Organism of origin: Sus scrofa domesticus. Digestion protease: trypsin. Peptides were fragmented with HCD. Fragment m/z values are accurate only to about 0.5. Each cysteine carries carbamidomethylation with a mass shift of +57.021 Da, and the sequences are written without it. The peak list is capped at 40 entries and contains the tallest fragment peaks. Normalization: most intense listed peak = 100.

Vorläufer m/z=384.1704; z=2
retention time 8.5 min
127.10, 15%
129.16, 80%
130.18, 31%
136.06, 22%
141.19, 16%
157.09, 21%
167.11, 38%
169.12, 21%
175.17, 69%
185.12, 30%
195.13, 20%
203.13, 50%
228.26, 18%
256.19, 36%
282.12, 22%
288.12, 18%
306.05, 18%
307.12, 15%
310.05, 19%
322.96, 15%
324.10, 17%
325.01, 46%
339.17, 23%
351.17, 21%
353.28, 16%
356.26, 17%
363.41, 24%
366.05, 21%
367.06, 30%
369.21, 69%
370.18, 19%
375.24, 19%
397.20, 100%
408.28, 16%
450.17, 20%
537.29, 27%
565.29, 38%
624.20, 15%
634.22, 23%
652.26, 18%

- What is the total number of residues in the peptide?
  It has 8 residues.

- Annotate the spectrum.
  565.29 is y6, 397.20 is b4, 256.19 is y3-H2O, 185.12 is b2-H2O, 175.17 is a2, 537.29 is a6, 203.13 is y2 or b2, 652.26 is y7 or b7, 375.24 is precursor-H2O++

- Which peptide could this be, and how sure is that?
  DSGHPASP
Estimated probability: 0.95

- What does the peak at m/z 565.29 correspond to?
  The peak at m/z 565.29 is y6: the last 6 residues (GHPASP), charge 1+.

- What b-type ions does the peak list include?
  b4.

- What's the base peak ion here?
  That's b4 at m/z 397.20, in other words the first 4 residues (DSGH), charge 1+.